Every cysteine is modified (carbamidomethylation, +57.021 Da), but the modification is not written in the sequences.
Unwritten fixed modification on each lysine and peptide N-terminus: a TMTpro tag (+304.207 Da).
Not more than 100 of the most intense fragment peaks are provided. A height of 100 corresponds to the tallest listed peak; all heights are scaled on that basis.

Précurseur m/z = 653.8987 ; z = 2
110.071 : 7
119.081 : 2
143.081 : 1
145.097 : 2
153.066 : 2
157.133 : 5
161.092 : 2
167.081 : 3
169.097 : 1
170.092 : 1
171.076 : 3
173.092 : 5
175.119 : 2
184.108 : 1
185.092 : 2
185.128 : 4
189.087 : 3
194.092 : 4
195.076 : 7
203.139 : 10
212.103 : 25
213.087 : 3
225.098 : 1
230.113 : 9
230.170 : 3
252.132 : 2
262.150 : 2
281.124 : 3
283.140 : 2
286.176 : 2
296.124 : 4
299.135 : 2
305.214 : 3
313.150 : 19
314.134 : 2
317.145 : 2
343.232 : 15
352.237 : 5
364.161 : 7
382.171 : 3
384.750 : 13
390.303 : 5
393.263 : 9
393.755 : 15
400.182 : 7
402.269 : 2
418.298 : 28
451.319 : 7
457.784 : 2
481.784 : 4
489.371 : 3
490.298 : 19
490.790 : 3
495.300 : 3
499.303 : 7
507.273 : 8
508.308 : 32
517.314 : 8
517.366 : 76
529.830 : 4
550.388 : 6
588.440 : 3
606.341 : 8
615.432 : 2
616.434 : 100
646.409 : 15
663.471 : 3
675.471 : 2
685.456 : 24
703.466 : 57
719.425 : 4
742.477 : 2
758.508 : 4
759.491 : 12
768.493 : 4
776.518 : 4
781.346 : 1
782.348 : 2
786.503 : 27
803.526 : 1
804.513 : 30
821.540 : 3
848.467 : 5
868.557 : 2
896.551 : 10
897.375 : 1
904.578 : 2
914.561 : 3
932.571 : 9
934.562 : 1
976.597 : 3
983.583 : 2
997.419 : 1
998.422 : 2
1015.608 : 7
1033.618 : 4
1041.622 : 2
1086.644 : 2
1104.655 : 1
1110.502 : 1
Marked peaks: 145.097 is internal TA-CO | 161.092 is internal ST-CO | 171.076 is internal ST-H2O | 173.092 is internal TA | 185.128 is y2-H2O | 189.087 is internal ST | 203.139 is y2 | 212.103 is internal TQ-H2O | 230.113 is internal TQ | 286.176 is internal VVS | 299.135 is internal STQ-H2O | 305.214 is tag ion | 317.145 is internal STQ | 390.303 is a1 | 418.298 is b1 | 489.371 is a2 | 517.366 is b2 | 588.440 is a3 | 616.434 is b3 | 675.471 is a4 | 685.456 is b4-H2O | 703.466 is b4 | 776.518 is a5 | 786.503 is b5-H2O | 804.513 is b5 | 904.578 is a6 | 914.561 is b6-H2O | 932.571 is b6 | 1015.608 is b7-H2O | 1033.618 is b7 | 1086.644 is b8-H2O | 1104.655 is b8
Call: LVVSTQTALA, probability 99%
Mods: only the fixed ones
Error: -0.0 ppm
Intensity explained: 57%
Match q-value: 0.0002
Protein match: Albumin (ALB, P02769)
Species: Bos taurus
Order taken from the database: L9-A10

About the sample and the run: Species: Mus musculus. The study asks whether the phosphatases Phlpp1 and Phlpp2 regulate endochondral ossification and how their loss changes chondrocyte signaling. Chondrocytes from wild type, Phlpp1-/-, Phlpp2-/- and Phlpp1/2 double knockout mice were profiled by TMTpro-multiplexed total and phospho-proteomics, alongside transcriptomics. Recorded for this sample: material: chondrocytes; extract: phosphopeptide enriched (Fe-NTA); fraction: 11. Proteolysis was carried out with trypsin. Instrument for these spectra: Orbitrap Fusion Lumos.